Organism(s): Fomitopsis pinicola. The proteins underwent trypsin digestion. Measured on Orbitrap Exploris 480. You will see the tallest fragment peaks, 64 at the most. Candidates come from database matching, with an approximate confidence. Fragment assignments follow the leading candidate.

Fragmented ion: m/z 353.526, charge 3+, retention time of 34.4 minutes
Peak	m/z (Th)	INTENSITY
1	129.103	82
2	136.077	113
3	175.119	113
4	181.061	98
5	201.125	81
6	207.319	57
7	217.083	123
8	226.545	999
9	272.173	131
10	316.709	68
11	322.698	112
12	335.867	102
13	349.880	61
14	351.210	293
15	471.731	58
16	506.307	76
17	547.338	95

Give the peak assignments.
y1+ = 175.119, y2+ = 272.173, y4+ = 547.338, y5++ = 322.698, y6++ = 351.210, a2+ = 217.083

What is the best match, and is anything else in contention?
DELGPFKPR
P(correct): 99%